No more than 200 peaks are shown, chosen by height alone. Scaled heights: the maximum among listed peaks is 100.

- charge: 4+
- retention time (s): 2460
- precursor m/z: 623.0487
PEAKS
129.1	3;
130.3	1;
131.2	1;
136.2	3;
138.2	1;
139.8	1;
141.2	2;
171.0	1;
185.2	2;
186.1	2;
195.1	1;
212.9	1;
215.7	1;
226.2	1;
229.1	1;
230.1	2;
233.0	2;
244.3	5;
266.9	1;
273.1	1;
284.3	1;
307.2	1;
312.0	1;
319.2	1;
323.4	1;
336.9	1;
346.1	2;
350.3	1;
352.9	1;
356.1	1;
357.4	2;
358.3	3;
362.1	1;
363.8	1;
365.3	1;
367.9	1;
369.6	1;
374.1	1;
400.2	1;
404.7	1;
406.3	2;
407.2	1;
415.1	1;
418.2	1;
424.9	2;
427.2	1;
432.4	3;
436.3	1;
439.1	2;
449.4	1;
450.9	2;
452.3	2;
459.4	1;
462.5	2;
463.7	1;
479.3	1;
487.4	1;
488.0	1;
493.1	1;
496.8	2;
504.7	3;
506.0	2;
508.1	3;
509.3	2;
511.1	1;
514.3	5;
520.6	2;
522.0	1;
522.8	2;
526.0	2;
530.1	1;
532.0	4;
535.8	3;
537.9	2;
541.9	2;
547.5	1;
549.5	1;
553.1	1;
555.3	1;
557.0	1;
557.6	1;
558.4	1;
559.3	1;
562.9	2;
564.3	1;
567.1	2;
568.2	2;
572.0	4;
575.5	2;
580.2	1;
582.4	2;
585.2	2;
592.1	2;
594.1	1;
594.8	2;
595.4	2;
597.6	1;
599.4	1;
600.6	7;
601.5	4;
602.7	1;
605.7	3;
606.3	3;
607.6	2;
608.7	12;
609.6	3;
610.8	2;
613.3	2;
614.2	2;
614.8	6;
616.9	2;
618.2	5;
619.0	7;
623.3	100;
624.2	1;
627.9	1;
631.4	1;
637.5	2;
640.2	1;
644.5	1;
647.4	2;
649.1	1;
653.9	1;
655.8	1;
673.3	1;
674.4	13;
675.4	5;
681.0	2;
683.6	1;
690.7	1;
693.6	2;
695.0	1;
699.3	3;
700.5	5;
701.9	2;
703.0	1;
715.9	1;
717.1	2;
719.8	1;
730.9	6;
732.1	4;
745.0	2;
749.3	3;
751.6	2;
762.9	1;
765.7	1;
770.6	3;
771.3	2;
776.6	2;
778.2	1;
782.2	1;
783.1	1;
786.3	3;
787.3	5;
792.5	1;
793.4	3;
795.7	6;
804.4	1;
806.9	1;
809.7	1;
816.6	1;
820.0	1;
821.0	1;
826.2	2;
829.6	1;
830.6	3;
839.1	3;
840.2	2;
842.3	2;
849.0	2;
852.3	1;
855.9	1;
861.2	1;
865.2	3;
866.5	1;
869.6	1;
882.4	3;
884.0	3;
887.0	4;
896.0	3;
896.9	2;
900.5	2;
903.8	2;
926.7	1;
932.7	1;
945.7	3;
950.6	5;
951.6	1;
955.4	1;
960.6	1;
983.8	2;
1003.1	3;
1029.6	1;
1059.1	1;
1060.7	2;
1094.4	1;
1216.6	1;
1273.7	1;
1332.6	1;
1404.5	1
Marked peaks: [(244.3, "y2"), (358.3, "y3"), (600.6, "y5"), (350.3, "y6^2+"), (900.5, "y8"), (1029.6, "y9"), (572.0, "y10^2+"), (1273.7, "y11"), (637.5, "y11^2+"), (770.6, "y13^2+"), (514.3, "y13^3+"), (852.3, "y14^2+"), (950.6, "b8"), (1216.6, "b10"), (608.7, "b10^2+"), (730.9, "b12^2+"), (795.7, "b13^2+"), (839.1, "b14^2+"), (896.0, "b15^2+"), (945.7, "b16^2+"), (226.2, "y2-18"), (582.4, "y5-18"), (887.0, "b15-18^2+"), (674.4, "b6 or b11^2+"), (619.0, "p-18^4+"), (136.2, "immonium Y"), (951.6, "b8 13C")]
ID: TREGN[+0.9840]DLYHEMIESNVNKNPK
Match confidence: likely
Lower-ranked matches: none
Precursor neutral mass: 2488.166 Da

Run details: Material from Methylorubrum extorquens PA1 was analysed. Experimental condition: strain: PA1; material: bacterial cells; setting: in planta (Arabidopsis thaliana phyllosphere). Proteolytic enzyme: trypsin. The instrument in this experiment was Orbitrap Fusion; ions were fragmented by HCD. Fragment masses are of low resolution, good to about 0.5 m/z.